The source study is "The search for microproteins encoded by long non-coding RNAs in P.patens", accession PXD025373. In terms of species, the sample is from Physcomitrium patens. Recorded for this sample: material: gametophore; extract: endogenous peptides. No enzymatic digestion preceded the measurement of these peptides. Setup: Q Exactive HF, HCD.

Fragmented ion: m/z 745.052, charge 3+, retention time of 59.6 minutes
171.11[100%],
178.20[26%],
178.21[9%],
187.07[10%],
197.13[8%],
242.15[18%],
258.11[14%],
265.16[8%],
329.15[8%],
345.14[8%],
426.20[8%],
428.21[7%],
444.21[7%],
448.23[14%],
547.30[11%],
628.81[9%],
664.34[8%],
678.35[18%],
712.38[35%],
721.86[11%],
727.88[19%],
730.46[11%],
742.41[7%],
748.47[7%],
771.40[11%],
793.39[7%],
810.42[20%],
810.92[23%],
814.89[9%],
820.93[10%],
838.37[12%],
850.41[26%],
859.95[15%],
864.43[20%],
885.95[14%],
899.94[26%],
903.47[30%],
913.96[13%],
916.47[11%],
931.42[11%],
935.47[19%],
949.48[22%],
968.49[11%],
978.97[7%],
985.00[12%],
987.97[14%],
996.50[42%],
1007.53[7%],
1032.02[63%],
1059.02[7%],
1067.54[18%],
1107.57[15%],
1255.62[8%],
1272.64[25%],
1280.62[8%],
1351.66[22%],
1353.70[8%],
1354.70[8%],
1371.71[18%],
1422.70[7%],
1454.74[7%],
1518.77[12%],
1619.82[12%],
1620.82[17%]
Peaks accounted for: 265.16 y2 +VF | 712.38 y6 | 916.47 y8 +GF | 1272.64 y11 +NNK | 1371.71 y12 +V | 1518.77 y13 +F | 1619.82 y14 +T | 810.42 y14 2+ | 859.95 y15 2+ +V | 903.47 y16 2+ +S | 996.50 y18 2+ +GE | 1032.02 y19 2+ +A | 1067.54 y20 2+ +A | 171.11 b2 +VA | 242.15 b3 +A | 428.21 b5 +GE | 935.47 b18 2+ | 985.00 b19 2+ +V | 1255.62 y11-NH3 | 1354.70 y12-NH3 | 1059.02 y20-NH3 2+ | 187.07 GE internal | 258.11 AGE internal | 329.15 AAGE internal | 345.14 AGES internal | 448.23 PHNV internal | 547.30 PHNVV internal | 810.92 y14 2+ isotope | 1620.82 y14 isotope
Best hit: VAAGESVTFVNNKGFPHNVVF [99%]
Mods: none
Molecular formula: C103H153N27O29
Calculated mass: 2232.1328 Da
Bonds covered: 13 of 20
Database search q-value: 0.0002